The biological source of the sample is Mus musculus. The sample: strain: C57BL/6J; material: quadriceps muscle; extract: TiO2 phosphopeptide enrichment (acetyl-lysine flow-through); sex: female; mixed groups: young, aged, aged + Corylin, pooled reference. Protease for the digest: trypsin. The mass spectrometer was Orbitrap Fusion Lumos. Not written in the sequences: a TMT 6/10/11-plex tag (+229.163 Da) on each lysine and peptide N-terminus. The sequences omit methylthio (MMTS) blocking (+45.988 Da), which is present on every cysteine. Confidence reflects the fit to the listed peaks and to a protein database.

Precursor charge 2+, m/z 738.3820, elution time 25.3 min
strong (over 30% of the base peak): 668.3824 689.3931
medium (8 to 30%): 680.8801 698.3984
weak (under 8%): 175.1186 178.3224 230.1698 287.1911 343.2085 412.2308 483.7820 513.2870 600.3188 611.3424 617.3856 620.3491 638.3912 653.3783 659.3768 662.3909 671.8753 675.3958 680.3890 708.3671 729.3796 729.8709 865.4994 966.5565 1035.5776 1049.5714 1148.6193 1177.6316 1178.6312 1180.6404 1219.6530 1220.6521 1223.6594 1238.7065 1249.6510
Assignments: 175.1186 = y1+ +R, 343.2085 = y3+ +PA, 287.1911 = b1+ +G, 513.2870 = b3+ +PE, 600.3188 = b4+ +S, 966.5565 = b7+ +PLR, 483.7820 = b7++, 412.2308 = y4-H3PO4+, 865.4994 = y8-H3PO4+, 1035.5776 = b8-H3PO4+, 689.3931 = parent-H3PO4++, 729.3796 = parent-H2O++, 729.8709 = parent-NH3++, 230.1698 = intact tag
Best match: GPESPLRS[Phospho]PAR, secure
Modifications: phosphorylation on S8; Precursor error: -0.1 ppm; Intensity explained: 51%; Bond coverage: 6 of 10; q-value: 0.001; Taxon: Mus musculus; Order not shown by the fragments: P2-E3, P5-R7, P9-A10